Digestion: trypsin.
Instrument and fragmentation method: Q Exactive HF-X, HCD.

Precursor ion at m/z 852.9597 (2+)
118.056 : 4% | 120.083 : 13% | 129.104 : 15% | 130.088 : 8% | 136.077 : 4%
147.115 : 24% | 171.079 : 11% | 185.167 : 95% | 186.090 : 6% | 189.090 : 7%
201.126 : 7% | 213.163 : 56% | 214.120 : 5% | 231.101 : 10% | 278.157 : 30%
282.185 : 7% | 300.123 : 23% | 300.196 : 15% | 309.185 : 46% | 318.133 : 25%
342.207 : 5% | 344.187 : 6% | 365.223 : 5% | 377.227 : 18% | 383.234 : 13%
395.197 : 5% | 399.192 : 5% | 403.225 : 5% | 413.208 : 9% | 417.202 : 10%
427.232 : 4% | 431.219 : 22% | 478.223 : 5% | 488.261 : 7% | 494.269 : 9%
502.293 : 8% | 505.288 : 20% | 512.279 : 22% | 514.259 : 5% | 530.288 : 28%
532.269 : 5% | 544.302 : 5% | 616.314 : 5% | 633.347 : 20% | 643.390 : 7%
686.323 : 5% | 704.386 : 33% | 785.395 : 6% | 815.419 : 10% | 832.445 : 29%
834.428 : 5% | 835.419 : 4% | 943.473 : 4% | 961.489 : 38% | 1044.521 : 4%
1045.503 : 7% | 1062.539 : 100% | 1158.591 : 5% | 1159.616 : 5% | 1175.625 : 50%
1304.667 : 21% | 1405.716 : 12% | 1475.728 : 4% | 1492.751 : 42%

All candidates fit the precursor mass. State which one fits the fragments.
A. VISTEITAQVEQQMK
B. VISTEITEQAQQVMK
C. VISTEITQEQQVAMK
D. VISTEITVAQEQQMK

B - VISTEITEQAQQVMK. Counting the matched b and y ions gives 11 for A, 16 for B, 12 for C and 11 for D.

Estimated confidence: 99%
Peak labels: [(129.104, "y1-H2O"), (130.088, "y1-NH3"), (147.115, "y1"), (171.079, "int. ST-H2O"), (185.167, "a2"), (189.090, "int. ST"), (201.126, "int. IS"), (213.163, "b2"), (231.101, "int. TE"), (278.157, "y2"), (282.185, "b3-H2O"), (300.123, "int. STE-H2O"), (300.196, "b3"), (318.133, "int. STE"), (344.187, "int. TEI"), (377.227, "y3"), (383.234, "b4-H2O"), (427.232, "int. AQQV"), (431.219, "int. ISTE"), (488.261, "y4-NH3"), (502.293, "a5"), (505.288, "y4"), (512.279, "b5-H2O"), (530.288, "b5"), (616.314, "y5-NH3"), (633.347, "y5"), (704.386, "y6"), (815.419, "y7-NH3"), (832.445, "y7"), (943.473, "y8-H2O"), (961.489, "y8"), (1044.521, "y9-H2O"), (1045.503, "y9-NH3"), (1062.539, "y9"), (1158.591, "y10-NH3"), (1175.625, "y10"), (1304.667, "y11"), (1405.716, "y12"), (1475.728, "y13-NH3"), (1492.751, "y13")]